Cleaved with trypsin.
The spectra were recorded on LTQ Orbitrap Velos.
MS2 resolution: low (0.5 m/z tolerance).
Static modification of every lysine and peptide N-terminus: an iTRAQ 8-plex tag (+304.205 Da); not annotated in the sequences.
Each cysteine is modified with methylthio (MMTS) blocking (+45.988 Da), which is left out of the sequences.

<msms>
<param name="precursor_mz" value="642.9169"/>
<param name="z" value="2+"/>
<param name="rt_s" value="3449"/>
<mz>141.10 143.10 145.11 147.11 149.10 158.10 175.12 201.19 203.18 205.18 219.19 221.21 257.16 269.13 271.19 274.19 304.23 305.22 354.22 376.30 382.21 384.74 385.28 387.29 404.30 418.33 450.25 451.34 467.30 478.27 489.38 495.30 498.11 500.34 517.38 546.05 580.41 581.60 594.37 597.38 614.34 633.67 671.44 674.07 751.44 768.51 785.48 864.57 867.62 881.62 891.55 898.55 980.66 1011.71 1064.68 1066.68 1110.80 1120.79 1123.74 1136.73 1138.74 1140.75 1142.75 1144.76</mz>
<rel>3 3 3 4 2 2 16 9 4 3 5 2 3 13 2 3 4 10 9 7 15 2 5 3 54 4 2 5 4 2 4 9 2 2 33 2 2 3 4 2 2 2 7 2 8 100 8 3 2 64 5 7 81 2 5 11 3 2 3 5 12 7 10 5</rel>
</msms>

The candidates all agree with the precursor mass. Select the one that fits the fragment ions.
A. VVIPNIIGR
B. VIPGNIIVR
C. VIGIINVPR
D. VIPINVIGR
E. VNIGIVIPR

Option B: VIPGNIIVR. Matches (b and y ions) = 4 for A, 15 for B, 7 for C, 9 for D and 7 for E.

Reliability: very strong, 99%
Identified fragments: 175.12 is y1, 274.19 is y2, 387.29 is y3, 500.34 is y4, 768.51 is y7, 384.74 is y7(2+), 881.62 is y8, 404.30 is b1, 517.38 is b2, 785.48 is b5, 898.55 is b6, 1011.71 is b7, 1110.80 is b8, 158.10 is y1-NH3, 257.16 is y2-NH3, 751.44 is y7-NH3, 864.57 is y8-NH3, 376.30 is a1, 489.38 is a2